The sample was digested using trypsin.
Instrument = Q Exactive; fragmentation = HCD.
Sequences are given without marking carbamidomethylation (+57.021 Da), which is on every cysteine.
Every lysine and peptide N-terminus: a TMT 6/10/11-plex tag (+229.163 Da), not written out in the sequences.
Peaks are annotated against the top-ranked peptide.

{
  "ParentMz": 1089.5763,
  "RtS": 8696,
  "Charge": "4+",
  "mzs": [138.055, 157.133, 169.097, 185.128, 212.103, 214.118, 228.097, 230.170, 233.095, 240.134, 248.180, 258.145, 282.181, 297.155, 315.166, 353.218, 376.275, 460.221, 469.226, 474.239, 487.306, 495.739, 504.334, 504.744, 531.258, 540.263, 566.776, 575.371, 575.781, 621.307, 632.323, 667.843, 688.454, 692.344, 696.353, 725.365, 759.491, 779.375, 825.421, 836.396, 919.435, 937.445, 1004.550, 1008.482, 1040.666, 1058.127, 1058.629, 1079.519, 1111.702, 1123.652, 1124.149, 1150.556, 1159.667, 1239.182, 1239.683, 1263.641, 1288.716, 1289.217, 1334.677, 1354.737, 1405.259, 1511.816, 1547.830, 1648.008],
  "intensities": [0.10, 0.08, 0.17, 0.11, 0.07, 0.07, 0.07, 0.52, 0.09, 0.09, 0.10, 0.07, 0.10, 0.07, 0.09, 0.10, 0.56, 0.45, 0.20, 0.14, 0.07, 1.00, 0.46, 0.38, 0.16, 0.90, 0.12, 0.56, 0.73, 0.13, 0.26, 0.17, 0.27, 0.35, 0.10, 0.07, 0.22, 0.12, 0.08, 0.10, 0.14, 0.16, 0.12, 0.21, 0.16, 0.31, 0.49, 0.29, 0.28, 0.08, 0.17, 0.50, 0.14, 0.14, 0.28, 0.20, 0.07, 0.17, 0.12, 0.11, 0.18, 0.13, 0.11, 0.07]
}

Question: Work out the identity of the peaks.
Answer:
376.275 y1
575.371 y3
230.170 intact tag
1150.556 b10
1058.629 y18^2 iso1
504.334 y2
692.344 b4
1058.127 y18^2
1079.519 b9
1239.683 y21^2 iso1
1111.702 y9
688.454 y4
759.491 y5
1008.482 b8
1263.641 b11
1124.149 y19^2 iso1
1289.217 y22^2 iso1
937.445 b7
1040.666 y8
1239.182 y21^2
474.239 b2
919.435 b7-H2O
621.307 b3
779.375 b5
1334.677 b12
836.396 b6
353.218 int APAL
282.181 int PAL
240.134 int APA
315.166 int TAAA
1123.652 y19^2
258.145 int GVT
214.118 int AAA
487.306 y2-NH3
1288.716 y22^2

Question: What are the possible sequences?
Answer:
* EDFASGTAAALAGGVTMVCAMPNTRPPIIDAPALALAQK, probability 99%

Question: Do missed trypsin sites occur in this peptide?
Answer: Count: 0.